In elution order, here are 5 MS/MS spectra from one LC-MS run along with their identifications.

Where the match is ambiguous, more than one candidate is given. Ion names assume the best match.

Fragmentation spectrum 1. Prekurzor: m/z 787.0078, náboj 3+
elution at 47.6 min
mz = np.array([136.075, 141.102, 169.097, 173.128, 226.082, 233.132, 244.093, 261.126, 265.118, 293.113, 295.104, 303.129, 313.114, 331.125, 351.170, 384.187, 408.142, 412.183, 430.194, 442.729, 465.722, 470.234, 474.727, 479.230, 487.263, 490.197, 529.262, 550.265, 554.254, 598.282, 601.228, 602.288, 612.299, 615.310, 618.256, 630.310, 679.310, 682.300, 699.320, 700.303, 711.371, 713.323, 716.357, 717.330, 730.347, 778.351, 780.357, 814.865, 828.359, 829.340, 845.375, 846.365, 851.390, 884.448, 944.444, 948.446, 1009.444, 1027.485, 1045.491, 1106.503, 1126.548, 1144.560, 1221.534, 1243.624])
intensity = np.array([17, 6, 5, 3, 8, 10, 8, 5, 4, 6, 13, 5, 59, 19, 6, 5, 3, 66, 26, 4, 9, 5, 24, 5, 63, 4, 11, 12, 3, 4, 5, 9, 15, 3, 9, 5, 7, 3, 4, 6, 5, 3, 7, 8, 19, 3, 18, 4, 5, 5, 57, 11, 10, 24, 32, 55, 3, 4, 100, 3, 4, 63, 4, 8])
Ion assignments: Imm-Y (136.075), a2 (233.132), internal DGA (244.093), b2 (261.126), y3 (351.170), internal YED (408.142), internal TEAQ (430.194), y9-CH4SO²⁺ (442.729), y9-H2O²⁺ (465.722), y9²⁺ (474.727), y4 (479.230), b4 (490.197), y5 (550.265), b6-CH4SO (554.254), internal PATEAQ (598.282), b6-NH3 (601.228), y6-CH4SO (615.310), b6 (618.256), y6 (679.310), b7-H2O (699.320), b7-NH3 (700.303), y7-CH4SO (716.357), b7 (717.330), y7 (780.357), b8-H2O (828.359), b8-NH3 (829.340), b8 (846.365), y8 (851.390), y9-CH4SO (884.448), y9 (948.446), y11 (1106.503), y12 (1221.534)
Putative IDs:
1. M(+15.99)LNDGAVEYEDGTPATEAQM(+15.99)GK | 99%

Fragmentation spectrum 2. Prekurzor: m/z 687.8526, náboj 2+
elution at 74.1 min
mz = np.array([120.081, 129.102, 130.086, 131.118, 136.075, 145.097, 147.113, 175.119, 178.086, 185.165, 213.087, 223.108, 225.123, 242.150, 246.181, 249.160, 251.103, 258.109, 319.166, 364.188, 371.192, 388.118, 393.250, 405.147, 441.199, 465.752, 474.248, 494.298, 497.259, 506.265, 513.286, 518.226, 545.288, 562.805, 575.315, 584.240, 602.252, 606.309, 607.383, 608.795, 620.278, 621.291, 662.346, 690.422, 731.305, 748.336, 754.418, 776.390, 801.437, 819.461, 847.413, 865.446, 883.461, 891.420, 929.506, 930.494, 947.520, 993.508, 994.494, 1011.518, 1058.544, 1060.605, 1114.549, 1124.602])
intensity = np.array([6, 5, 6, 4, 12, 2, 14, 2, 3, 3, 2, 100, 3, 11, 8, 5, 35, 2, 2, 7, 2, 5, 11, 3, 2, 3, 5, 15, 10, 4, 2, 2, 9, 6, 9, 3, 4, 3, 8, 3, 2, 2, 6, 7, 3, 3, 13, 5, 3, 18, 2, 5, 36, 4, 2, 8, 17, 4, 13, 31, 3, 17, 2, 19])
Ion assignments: Imm-F (120.081), y1-H2O (129.102), y1-NH3 (130.086), Imm-Y (136.075), y1 (147.113), a2 (223.108), internal LQ (242.150), y2 (246.181), b2 (251.103), internal QE (258.109), b3 (364.188), internal LQE (371.192), y3 (393.250), internal QEM(+15.99) (405.147), y4 (494.298), y8-H2O²⁺ (497.259), y8²⁺ (506.265), internal LQEM(+15.99) (518.226), y9²⁺ (562.805), y5 (607.383), b5 (621.291), y6-CH4SO (690.422), y6 (754.418), y7-CH4SO (819.461), y7-H2O (865.446), y7 (883.461), y8-CH4SO (947.520), y8-H2O (993.508), y8-NH3 (994.494), y8 (1011.518), y9-CH4SO (1060.605), y9 (1124.602)
Putative IDs:
1. SYLQEM(+15.99)LTFVK | 99%

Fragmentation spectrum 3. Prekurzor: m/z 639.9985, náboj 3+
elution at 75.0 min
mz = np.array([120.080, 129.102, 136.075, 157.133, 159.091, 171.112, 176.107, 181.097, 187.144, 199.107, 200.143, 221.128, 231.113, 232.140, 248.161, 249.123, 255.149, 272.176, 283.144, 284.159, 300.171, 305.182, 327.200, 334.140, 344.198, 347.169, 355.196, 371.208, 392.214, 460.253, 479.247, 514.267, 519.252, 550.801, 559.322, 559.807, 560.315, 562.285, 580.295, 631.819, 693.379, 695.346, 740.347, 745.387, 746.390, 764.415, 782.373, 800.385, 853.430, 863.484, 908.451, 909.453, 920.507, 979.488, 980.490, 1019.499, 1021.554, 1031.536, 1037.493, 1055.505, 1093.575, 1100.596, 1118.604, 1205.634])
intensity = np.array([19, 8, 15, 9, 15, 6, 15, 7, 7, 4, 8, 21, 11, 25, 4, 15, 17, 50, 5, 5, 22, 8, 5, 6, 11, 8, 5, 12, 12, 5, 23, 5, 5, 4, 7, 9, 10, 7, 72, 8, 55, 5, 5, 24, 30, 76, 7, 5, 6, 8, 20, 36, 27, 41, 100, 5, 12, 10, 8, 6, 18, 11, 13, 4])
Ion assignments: Imm-F (120.080), y1-H2O (129.102), Imm-Y (136.075), internal VA (171.112), internal PT-H2O (181.097), internal PT (199.107), a2 (221.128), b2-H2O (231.113), y2 (248.161), b2 (249.123), y3 (305.182), b3-H2O (344.198), internal PTGV (355.196), y4 (392.214), y5 (479.247), y12-H2O²⁺ (550.801), y12²⁺ (559.807), y6-H2O (562.285), y6 (580.295), y7 (693.379), b6-H2O (695.346), y8 (764.415), b7-H2O (782.373), b7 (800.385), y9 (863.484), y10 (920.507), y11 (1021.554), b10-H2O (1037.493), b10 (1055.505), y12-H2O (1100.596), y12 (1118.604), y13 (1205.634)
Putative IDs:
1. FTISTYSPTGVAITSSGTK | 99%

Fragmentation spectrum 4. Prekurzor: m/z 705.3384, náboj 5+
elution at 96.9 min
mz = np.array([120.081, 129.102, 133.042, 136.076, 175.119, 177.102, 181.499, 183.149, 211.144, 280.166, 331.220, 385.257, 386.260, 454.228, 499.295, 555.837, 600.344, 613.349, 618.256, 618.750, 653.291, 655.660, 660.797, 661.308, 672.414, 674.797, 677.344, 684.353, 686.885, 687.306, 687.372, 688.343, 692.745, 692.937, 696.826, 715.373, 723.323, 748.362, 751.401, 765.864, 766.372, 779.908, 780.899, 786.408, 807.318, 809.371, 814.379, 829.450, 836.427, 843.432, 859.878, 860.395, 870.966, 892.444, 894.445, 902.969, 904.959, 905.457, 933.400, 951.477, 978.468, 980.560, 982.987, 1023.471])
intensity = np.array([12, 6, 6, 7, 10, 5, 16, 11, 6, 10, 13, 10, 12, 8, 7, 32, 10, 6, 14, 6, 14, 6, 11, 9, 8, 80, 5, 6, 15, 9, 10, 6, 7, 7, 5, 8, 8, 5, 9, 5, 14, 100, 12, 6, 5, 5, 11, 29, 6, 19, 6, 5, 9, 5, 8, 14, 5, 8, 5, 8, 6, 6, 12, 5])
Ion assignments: Imm-F (120.081), Imm-C(cam) (133.042), y1 (175.119), internal IP-CO (183.149), internal IP (211.144), y4²⁺ (280.166), y2 (331.220), y8²⁺ (499.295), y9²⁺ (555.837), y10²⁺ (613.349), b11²⁺ (618.256), y16³⁺ (655.660), y5 (672.414), b12²⁺ (674.797), y11²⁺ (686.885), b13²⁺ (723.323), y12²⁺ (751.401), y13²⁺ (779.908), y14²⁺ (829.450), b15²⁺ (859.878), y15-CH4SO²⁺ (870.966), y15²⁺ (902.969), b16²⁺ (933.400), y8-NH3 (980.560), y16²⁺ (982.987)
Putative IDs:
1. KM(+15.99)DNC(+57.02)KPC(+57.02)GGAIPLC(+57.02)M(+15.99)VGEFDLPLDIIDRR | 99%

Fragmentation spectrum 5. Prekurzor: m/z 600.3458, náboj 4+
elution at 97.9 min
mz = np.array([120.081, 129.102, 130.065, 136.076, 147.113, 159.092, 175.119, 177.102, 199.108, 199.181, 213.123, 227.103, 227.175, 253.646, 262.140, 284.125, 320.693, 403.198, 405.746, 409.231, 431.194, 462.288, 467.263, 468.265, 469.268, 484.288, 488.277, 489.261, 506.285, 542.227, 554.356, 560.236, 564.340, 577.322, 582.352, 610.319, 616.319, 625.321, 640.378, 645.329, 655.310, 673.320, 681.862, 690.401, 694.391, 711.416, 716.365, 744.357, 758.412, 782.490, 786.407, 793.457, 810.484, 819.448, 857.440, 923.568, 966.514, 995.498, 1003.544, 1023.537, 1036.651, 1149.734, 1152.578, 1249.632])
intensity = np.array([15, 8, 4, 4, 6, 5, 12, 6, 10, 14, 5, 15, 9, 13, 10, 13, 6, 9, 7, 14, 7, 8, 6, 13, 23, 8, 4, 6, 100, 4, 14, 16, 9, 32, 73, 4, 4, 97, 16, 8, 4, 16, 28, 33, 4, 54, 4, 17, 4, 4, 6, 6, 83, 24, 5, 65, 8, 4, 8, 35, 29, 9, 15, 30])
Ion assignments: b3-H2O²⁺ (120.081), y1 (175.119), internal PE-CO (199.108), internal LI-CO (199.181), internal PE (227.103), internal LI (227.175), y4²⁺ (253.646), internal PEG (284.125), b7²⁺ (320.693), b9²⁺ (405.746), y3 (409.231), internal PEGF (431.194), b10²⁺ (462.288), b5-NH3 (467.263), b5 (484.288), y4-NH3 (489.261), y4 (506.285), internal PEGFE (560.236), y5 (577.322), y11-H2O²⁺ (616.319), y11²⁺ (625.321), b7 (640.378), internal PEGFEL (673.320), y12²⁺ (681.862), y6 (690.401), b8-NH3 (694.391), b8 (711.416), a9 (782.490), b9-NH3 (793.457), b9 (810.484), y7 (819.448), b10 (923.568), y8 (966.514), y9 (1023.537), b11 (1036.651), b12 (1149.734), y10 (1152.578), y11 (1249.632)
Putative IDs:
1. KGALNVGAVLILPEGFELAPPHR | 99%

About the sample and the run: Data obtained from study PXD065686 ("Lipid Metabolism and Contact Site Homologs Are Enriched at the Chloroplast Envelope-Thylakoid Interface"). Taxon: Lathyrus oleraceus. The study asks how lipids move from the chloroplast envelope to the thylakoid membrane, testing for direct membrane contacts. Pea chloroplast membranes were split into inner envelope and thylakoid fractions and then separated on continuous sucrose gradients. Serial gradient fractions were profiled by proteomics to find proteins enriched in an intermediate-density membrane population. Sample conditions: material: chloroplast membrane fraction; extract: sucrose gradient membrane fraction, in-gel tryptic digest. The protein sample was treated with trypsin for digestion. The instrument in this experiment was Orbitrap Eclipse.